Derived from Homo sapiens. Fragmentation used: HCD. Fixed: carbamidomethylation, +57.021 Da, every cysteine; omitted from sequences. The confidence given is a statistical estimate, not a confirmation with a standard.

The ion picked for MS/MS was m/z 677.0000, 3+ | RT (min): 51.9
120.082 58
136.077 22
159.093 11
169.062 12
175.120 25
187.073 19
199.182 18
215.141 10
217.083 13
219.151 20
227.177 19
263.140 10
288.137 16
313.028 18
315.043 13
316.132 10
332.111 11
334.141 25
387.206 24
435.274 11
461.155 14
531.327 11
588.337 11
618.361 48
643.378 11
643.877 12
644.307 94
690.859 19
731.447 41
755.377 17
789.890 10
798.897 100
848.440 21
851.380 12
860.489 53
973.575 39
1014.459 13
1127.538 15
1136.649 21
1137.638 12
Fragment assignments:
798.897  y13^2+
120.082  imm. F
860.489  y7
618.361  y5
731.447  y6
973.575  y8
175.120  y1
334.141  b3
136.077  imm. Y
848.440  y14^2+
1136.649  y9
187.073  b2
690.859  y11^2+
755.377  y12^2+
461.155  int(SEDE)
217.083  int(SE)
169.062  b2-H2O
531.327  y4
332.111  int(SED)
316.132  b3-H2O
789.890  y13-H2O^2+
Match: Q(deam)GFVSEDEYLEISDIKR
Certainty: 99%
Next best: none found
PTMs: deamidation on Q1; Formula: C89H137N21O33; Error: +4.6 ppm; Cleavages seen: 12 of 16; From protein: Opioid-binding protein/cell adhesion molecule (OPCML, Q14982); Protein positions: 178-194; Organism: Homo sapiens; Observed mass: 2027.978 Da; Residues the ladder does not order: Q1-G2, D7-E8, D14-K16